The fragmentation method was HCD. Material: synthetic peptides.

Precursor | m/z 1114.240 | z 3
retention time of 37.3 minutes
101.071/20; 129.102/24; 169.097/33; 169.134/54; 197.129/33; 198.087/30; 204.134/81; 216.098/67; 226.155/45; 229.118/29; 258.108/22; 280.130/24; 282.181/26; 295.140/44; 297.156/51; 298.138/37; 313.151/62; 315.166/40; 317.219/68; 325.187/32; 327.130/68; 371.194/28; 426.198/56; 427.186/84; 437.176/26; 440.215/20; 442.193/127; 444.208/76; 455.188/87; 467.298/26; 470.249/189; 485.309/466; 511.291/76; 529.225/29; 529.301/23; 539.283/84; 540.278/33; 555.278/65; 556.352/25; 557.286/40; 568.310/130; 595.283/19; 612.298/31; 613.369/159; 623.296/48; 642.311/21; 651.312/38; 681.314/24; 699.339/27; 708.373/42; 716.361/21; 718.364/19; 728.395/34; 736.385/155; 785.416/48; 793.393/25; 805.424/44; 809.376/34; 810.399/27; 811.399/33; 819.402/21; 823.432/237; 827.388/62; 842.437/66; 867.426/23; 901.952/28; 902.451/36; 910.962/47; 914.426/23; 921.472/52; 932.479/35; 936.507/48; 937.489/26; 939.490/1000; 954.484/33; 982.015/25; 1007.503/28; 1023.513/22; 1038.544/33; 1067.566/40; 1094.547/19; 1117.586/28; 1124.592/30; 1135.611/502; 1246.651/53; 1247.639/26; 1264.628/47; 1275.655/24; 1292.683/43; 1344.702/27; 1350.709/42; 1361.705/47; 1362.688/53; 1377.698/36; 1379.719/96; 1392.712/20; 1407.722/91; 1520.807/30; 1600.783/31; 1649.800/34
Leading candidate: QSVELPKGDLGPASPSQELGSQPVPGGDGAPALGK
Probability correct: 0.99
PTMs: none
Cleavages seen: 21 of 34
Peak labels: {"y2": 204.13, "y3": 317.22, "y5": 485.31, "y7": 613.37, "y8": 728.40, "y9": 785.42, "y10": 842.44, "y11": 939.49, "y11++": 470.25, "y13": 1135.61, "y13++": 568.31, "y15": 1350.71, "y16": 1407.72, "y17": 1520.81, "y30++": 1392.71, "b2": 216.10, "b3": 315.17, "b4": 444.21, "b9": 954.48, "b10": 1067.57, "b11": 1124.59, "b13": 1292.68, "b14": 1379.72, "b18++": 910.96, "y1-H2O": 129.10, "y11-H2O": 921.47, "y14-NH3": 1246.65, "b2-H2O": 198.09, "b3-H2O": 297.16, "b3-NH3": 298.14, "b4-H2O": 426.20, "b4-NH3": 427.19, "b5-H2O": 539.28, "b13-NH3": 1275.66, "b14-H2O": 1361.71, "b14-NH3": 1362.69, "b18-H2O++": 901.95, "b18-NH3++": 902.45, "b22-H2O++": 1094.55, "a1": 101.07, "internal PA": 169.10, "internal PV-CO": 169.13, "internal PV": 197.13, "internal PK": 226.16, "internal VE": 229.12, "internal QE": 258.11, "internal PAL": 282.18, "internal PSQ-H2O": 295.14, "internal PSQ": 313.15, "internal QPV": 325.19, "internal PGGD": 327.13, "internal QEL": 371.19, "internal PASPS": 440.22, "internal PSQE": 442.19, "internal PGGDGA": 455.19, "internal PKGDL": 511.29, "internal PSQEL": 555.28, "internal PSQELG": 612.30}